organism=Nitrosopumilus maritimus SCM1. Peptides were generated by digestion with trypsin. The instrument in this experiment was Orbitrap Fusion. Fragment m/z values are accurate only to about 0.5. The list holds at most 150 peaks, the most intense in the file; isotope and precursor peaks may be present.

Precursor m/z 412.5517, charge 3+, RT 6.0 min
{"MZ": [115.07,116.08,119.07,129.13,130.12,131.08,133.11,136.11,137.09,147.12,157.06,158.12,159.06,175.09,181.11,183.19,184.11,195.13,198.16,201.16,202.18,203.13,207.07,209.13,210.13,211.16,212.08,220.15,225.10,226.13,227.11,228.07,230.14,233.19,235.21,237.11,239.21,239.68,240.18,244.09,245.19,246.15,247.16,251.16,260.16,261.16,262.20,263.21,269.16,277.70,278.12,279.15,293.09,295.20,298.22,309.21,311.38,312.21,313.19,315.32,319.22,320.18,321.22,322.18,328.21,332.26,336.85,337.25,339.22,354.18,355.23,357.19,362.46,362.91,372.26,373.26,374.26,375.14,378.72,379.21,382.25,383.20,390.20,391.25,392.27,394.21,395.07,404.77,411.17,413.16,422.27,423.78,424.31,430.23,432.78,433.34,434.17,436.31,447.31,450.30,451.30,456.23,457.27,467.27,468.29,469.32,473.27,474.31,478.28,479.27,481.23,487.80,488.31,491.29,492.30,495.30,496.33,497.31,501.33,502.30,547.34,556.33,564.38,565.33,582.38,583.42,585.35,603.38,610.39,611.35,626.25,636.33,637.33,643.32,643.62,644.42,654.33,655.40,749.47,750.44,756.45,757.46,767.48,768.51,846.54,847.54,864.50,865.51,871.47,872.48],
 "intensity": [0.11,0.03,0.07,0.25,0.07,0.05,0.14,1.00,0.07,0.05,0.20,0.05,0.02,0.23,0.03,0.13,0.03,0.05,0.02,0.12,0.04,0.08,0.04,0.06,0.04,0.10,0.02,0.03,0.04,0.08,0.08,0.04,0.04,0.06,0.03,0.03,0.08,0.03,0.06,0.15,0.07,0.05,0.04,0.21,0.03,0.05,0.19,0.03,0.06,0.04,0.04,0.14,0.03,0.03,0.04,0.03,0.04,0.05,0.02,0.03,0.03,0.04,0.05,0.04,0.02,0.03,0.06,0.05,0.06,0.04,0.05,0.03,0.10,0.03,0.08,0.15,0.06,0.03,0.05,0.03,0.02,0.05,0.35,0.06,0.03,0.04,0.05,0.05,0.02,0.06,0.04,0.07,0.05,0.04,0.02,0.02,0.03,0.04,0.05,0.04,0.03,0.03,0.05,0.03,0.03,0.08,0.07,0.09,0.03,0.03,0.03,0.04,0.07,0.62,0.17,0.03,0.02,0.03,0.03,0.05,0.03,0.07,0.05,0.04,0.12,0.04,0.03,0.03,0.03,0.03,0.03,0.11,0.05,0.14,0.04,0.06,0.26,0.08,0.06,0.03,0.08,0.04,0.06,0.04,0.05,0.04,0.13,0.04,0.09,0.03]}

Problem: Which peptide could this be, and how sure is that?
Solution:
1) DQKPLYTQSR	firm

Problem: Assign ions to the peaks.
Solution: Imm-Y 136.11; y4 491.29; y3 390.20; y5 654.33; y1 175.09; y1-H2O 157.06; y2 262.20; y4 isotope 492.30; b6(2+) 373.26; b2 244.09; y7 864.50; b5 582.38; y5-H2O 636.33; y4-NH3 474.31; b2-H2O 226.13; b3 372.26; y5 isotope 655.40; b4 469.32; y6 767.48; y3 isotope 391.25; b5 isotope 583.42; y7 isotope 865.51; y6 isotope 768.51

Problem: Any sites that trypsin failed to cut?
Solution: No missed sites.